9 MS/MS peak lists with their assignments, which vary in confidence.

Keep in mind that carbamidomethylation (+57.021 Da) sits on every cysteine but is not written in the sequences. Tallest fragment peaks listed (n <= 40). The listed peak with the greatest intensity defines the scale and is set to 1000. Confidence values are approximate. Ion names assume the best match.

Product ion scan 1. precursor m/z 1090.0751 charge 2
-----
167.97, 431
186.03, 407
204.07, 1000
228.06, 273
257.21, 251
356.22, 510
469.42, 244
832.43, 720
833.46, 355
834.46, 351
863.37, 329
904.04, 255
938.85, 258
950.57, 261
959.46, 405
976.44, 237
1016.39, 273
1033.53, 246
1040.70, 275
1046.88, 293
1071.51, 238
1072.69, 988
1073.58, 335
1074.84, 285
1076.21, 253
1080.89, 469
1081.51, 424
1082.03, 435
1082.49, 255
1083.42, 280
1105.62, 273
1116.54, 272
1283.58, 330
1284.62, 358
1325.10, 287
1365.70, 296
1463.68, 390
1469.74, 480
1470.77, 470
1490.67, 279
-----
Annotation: -
Top candidate: unassigned

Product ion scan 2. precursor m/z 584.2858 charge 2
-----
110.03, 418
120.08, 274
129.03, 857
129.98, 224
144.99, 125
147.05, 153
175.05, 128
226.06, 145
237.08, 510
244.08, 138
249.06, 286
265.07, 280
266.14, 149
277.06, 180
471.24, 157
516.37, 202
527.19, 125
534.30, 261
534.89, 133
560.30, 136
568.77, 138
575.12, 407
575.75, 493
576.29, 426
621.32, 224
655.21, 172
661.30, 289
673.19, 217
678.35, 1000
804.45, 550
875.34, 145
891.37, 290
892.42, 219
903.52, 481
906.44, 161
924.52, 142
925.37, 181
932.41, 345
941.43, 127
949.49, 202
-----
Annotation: -
Top candidate: unknown

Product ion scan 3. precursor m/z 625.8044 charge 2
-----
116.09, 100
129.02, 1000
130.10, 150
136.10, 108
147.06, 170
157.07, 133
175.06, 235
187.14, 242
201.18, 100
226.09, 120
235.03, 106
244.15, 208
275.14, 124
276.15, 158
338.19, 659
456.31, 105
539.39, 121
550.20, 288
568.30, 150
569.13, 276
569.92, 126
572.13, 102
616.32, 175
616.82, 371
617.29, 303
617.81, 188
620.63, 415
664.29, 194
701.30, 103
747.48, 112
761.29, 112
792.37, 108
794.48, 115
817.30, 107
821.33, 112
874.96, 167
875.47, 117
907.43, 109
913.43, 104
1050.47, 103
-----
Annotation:
136.10 → Imm-Y
157.07 → y1-H2O
175.06 → y1
201.18 → b2
338.19 → y2
550.20 → y4
569.13 → b5-H2O or y9^2
616.82 → precursor-H2O^2
664.29 → y5
701.30 → b6
792.37 → y6
907.43 → y7
913.43 → b8
1050.47 → y8
Top candidate: ISE[Methyl]DKNPDYR
Est. probability: 0.85
Other possibilities: none close
Mods: methylation on E3
Calculated monoisotopic mass: 1249.5939 Da
Precursor error: +0.3 ppm

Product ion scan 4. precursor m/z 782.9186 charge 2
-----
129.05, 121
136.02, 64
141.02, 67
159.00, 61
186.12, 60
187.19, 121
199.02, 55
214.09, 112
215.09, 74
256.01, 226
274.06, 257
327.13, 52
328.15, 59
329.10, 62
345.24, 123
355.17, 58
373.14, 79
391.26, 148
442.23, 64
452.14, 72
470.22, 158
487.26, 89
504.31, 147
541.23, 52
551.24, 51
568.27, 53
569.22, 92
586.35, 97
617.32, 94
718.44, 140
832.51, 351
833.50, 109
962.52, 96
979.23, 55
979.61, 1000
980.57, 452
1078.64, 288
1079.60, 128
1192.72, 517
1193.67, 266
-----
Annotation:
141.02 → b2-H2O
159.00 → b2
256.01 → b3-H2O
274.06 → b3
345.24 → a4
355.17 → b4-H2O
373.14 → b4
391.26 → y3
470.22 → b5-NH3
487.26 → b5
504.31 → y4
568.27 → b6-H2O
569.22 → b6-NH3
586.35 → b6
617.32 → y5
718.44 → y6
832.51 → y7
833.50 → y7 isotope
962.52 → y8-NH3
979.61 → y8
980.57 → y8 isotope
1078.64 → y9
1079.60 → y9 isotope
1192.72 → y10
1193.67 → y10 isotope
Top candidate: GTDVNVFNTILTTR[Methyl]
Est. probability: 0.85
Other possibilities: none close
Mods: methylation on R14
Calculated monoisotopic mass: 1563.8257 Da
Precursor error: -1.9 ppm

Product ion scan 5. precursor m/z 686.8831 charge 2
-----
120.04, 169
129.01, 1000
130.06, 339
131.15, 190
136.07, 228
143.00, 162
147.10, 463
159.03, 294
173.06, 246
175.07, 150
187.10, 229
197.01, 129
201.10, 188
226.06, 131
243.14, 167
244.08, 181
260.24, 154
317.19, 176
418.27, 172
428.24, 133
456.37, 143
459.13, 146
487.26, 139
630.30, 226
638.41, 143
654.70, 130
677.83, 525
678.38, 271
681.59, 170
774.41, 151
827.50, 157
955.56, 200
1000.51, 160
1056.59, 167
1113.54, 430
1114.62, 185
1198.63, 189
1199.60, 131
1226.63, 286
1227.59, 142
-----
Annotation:
129.01 → y1-H2O
147.10 → y1
173.06 → a2
201.10 → b2
243.14 → y2-NH3
260.24 → y2
317.19 → y3
418.27 → y4
428.24 → a4
456.37 → b4
630.30 → y11^2
677.83 → precursor-H2O^2
774.41 → y7
827.50 → b7
955.56 → b8
1056.59 → b9
1113.54 → b10
1114.62 → b10 isotope
1198.63 → a11
1226.63 → b11
1227.59 → b11 isotope
Top candidate: ISVRE[Methyl]PMQTGIK
Est. probability: 0.75
Other possibilities: ISVR[Methyl]EPMQTGIK 0.10
These differ only in where the modification sits.

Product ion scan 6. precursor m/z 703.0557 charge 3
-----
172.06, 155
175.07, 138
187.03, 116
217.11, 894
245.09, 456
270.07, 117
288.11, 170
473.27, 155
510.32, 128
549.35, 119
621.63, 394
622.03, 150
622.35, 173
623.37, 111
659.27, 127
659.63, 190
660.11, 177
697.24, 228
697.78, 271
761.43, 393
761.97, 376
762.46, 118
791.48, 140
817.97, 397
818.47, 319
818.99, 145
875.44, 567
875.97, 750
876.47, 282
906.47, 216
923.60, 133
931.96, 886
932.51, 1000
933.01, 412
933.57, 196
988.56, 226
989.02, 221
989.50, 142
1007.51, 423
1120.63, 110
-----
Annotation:
175.07 → y1
217.11 → a2
245.09 → b2
473.27 → b4
510.32 → y4
622.03 → y15^3
659.63 → y16^3
761.43 → y12^2
817.97 → y13^2
875.97 → y14^2
932.51 → y15^2
988.56 → y16^2
Top candidate: MLLDIKTRLEQE[Methyl]IATYR
Est. probability: 0.55
Other possibilities: MLLDIKTRLE[Methyl]QEIATYR 0.15; MLLDIKTR[Methyl]LEQEIATYR 0.15
These differ only in where the modification sits.

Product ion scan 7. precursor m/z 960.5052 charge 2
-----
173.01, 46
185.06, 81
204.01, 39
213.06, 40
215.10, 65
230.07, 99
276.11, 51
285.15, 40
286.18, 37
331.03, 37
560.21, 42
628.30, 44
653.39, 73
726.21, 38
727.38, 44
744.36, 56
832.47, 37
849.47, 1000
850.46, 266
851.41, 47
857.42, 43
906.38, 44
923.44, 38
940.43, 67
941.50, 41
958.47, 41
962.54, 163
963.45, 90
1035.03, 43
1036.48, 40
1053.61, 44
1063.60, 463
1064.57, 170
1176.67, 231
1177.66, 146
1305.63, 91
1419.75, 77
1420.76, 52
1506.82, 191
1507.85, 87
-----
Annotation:
185.06 → b2
286.18 → b3
726.21 → b7-H2O
727.38 → b7-NH3
744.36 → b7
832.47 → y7-NH3
849.47 → y7
850.46 → y7 isotope
857.42 → b8
940.43 → b9-H2O
958.47 → b9
962.54 → y8
963.45 → y8 isotope
1053.61 → b10-H2O
1063.60 → y9
1064.57 → y9 isotope
1176.67 → y10
1177.66 → y10 isotope
1305.63 → y11
1419.75 → y12
1420.76 → y12 isotope
1506.82 → y13
1507.85 → y13 isotope
Top candidate: LATQSNEITIPVTFE[Methyl]SR
Est. probability: 0.50
Other possibilities: LATQSNEITIPVTFESR[Methyl] 0.40
These differ only in where the modification sits.

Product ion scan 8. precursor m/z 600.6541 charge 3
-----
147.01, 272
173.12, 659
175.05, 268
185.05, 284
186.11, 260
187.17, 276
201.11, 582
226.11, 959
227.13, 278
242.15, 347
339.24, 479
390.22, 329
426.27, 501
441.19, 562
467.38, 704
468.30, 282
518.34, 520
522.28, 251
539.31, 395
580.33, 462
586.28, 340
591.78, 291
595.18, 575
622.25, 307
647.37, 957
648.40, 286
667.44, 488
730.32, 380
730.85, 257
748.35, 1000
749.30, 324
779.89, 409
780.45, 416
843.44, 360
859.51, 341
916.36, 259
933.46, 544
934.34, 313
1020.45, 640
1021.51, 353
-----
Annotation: -
Top candidate: unassigned

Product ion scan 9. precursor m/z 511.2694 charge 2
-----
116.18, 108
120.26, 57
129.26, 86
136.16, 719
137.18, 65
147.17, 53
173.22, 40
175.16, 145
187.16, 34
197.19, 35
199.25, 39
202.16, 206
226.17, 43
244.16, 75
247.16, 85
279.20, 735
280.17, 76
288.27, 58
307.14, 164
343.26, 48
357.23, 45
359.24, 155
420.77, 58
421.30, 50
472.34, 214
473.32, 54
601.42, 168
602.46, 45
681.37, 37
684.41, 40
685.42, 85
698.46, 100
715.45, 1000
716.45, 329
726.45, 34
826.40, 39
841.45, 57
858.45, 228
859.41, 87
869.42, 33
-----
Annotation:
175.16 → y1
279.20 → a2
288.27 → y2
307.14 → b2
359.24 → y3
420.77 → y7-H2O^2
472.34 → y4
473.32 → y4 isotope
601.42 → y5
602.46 → y5 isotope
698.46 → y6-NH3
715.45 → y6
716.45 → y6 isotope
841.45 → y7-NH3
858.45 → y7
859.41 → y7 isotope
Top candidate: YE[Methyl]NELALR
Est. probability: 0.90
Other possibilities: none close
Mods: methylation on E2
Calculated monoisotopic mass: 1020.5240 Da
Precursor error: +0.2 ppm

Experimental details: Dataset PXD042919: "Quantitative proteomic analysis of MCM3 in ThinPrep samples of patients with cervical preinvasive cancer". Species: Homo sapiens. The protease here was trypsin. Fragment masses are of low resolution, good to about 0.5 m/z.